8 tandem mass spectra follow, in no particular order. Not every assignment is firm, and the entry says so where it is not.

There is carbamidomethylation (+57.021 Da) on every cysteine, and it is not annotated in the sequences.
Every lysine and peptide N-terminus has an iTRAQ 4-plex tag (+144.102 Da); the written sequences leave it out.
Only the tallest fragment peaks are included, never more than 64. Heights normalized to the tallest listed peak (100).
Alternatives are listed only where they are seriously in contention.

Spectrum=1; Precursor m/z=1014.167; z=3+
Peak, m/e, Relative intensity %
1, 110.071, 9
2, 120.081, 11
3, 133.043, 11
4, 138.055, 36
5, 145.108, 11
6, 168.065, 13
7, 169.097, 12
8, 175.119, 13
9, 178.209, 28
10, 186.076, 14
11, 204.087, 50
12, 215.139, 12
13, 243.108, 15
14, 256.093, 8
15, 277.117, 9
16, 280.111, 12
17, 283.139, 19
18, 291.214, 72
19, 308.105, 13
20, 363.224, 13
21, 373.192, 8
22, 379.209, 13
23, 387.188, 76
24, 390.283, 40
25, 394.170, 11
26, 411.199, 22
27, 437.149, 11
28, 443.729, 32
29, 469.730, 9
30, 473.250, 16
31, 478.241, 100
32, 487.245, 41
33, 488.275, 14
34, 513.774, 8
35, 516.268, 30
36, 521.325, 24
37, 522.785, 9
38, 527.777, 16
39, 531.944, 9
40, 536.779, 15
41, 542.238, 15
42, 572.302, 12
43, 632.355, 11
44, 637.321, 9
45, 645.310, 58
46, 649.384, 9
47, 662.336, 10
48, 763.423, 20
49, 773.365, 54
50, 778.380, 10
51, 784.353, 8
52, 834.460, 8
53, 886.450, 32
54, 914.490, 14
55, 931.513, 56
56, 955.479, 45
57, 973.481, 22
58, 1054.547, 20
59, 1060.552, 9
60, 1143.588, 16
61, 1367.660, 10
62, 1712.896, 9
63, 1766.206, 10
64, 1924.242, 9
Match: no peptide assigned

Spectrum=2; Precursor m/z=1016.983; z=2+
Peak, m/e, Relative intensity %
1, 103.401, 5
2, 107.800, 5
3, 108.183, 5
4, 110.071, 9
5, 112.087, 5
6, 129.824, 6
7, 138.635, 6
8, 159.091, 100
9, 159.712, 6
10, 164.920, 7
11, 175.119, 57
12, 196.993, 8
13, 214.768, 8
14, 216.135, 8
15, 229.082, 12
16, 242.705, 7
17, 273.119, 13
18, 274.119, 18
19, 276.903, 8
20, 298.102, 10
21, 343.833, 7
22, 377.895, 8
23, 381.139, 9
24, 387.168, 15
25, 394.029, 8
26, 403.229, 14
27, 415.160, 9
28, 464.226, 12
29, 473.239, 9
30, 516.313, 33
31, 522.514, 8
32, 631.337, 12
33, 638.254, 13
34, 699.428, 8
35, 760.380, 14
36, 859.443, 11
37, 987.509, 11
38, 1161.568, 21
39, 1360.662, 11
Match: no peptide assigned

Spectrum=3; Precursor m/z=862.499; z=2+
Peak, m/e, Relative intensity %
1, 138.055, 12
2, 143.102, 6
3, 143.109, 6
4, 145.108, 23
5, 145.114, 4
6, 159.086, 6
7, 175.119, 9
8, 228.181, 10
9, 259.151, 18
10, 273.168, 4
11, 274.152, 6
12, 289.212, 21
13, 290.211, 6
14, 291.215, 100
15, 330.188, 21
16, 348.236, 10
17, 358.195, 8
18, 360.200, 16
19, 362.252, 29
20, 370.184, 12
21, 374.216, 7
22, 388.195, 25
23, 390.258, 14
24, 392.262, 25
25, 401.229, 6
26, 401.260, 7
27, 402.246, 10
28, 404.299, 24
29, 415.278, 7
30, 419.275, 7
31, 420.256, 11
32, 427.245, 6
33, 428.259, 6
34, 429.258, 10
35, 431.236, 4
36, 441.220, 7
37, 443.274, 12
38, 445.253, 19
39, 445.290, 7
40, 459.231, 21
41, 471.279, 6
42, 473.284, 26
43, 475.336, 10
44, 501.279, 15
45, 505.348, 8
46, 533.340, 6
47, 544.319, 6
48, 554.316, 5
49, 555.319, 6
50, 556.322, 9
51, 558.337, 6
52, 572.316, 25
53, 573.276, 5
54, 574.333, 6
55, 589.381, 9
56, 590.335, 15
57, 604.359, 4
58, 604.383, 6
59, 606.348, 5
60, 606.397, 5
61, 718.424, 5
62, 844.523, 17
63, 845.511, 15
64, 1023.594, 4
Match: unknown

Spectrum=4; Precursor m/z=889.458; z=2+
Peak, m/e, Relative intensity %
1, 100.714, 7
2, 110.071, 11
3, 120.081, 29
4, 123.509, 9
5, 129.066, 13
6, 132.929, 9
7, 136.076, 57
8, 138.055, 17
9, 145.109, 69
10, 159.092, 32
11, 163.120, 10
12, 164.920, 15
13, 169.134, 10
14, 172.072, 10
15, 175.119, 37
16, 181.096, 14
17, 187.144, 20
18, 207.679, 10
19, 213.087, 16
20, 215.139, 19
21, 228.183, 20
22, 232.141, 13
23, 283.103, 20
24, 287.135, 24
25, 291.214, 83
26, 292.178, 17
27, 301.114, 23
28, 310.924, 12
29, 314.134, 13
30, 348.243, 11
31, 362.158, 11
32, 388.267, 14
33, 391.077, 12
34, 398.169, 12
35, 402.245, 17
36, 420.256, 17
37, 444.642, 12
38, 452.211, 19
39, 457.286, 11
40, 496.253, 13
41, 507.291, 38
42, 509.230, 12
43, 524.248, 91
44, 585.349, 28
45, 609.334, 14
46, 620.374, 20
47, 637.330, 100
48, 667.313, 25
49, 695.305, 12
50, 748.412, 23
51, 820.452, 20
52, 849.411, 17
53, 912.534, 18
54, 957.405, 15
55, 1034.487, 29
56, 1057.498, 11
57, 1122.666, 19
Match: unknown

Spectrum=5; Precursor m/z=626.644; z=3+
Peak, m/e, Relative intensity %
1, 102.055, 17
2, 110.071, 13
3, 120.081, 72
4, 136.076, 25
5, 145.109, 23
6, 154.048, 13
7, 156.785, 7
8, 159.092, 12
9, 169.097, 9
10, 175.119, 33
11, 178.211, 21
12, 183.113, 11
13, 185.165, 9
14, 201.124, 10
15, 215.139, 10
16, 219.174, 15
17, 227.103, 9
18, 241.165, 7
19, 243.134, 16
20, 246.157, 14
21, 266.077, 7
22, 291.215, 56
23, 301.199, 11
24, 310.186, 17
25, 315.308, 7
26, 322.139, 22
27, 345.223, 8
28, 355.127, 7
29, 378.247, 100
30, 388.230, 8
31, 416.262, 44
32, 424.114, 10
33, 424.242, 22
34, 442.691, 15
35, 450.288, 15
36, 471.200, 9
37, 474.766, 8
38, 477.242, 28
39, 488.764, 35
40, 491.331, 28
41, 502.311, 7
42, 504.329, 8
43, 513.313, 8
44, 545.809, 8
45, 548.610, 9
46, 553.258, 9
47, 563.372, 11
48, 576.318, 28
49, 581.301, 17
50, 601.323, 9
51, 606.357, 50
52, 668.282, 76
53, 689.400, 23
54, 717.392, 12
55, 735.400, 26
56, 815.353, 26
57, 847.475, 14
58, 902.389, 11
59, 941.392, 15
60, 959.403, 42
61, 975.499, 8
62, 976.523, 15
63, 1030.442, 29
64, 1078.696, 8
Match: unknown

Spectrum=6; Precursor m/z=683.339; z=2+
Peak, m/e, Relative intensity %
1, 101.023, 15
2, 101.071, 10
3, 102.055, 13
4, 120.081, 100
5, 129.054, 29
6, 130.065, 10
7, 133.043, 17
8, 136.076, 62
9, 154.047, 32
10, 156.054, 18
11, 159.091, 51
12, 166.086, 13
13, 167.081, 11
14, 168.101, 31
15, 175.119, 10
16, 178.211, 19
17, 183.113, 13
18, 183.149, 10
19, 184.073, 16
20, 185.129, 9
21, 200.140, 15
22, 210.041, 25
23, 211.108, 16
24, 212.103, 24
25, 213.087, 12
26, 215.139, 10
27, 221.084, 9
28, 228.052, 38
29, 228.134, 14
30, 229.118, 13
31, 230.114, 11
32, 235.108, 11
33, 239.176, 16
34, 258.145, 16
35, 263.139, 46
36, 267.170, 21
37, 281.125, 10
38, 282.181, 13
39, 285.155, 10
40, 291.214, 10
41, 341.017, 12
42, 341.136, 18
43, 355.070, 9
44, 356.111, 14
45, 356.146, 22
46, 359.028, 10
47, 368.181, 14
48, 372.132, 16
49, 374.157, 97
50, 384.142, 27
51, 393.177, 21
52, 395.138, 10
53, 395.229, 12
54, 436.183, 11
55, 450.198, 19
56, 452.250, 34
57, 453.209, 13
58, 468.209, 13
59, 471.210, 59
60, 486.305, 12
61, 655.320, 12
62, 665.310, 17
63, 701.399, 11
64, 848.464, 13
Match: no confident match

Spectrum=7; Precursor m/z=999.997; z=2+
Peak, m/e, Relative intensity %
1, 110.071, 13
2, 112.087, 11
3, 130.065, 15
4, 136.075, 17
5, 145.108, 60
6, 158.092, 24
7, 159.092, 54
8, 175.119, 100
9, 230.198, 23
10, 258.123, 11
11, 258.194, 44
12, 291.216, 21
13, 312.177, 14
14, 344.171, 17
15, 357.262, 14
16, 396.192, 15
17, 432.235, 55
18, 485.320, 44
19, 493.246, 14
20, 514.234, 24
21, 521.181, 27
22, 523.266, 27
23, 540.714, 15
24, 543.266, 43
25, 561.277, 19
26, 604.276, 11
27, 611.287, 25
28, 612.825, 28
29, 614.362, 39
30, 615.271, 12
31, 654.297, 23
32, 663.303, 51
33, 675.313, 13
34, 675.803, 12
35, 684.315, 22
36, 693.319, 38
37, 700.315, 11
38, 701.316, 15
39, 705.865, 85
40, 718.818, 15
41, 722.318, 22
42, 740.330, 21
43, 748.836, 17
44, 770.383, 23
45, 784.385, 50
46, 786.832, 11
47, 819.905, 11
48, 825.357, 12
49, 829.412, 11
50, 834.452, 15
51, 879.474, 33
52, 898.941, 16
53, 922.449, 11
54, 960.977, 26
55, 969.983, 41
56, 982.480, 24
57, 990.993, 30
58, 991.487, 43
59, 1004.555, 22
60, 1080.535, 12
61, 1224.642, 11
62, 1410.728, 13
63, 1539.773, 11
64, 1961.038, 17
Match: none found

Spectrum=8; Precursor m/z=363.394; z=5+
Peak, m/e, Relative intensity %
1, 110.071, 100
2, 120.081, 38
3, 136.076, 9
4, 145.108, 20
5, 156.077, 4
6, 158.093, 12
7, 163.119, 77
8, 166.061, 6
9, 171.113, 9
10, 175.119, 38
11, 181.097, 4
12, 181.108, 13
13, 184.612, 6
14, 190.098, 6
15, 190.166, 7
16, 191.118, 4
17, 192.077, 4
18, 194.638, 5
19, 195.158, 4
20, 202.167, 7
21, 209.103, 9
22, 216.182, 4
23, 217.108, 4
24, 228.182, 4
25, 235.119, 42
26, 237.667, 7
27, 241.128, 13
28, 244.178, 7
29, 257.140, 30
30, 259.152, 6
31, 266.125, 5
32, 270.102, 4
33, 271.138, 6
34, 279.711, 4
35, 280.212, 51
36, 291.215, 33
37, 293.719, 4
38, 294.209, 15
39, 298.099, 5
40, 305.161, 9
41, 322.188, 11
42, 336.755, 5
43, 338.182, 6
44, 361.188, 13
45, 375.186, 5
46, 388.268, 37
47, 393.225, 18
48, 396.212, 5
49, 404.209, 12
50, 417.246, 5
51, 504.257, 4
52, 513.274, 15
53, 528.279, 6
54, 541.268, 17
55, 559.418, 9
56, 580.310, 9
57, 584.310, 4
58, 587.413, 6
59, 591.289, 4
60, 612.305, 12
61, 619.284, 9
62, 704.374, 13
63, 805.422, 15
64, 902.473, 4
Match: unidentified

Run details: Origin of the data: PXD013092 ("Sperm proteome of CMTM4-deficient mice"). organism=Mus musculus. Conditions of this sample: material: sperm; itraq mix: Cmtm4 knockout and wild type. Proteins were digested with trypsin. Instrument of acquisition: Q Exactive.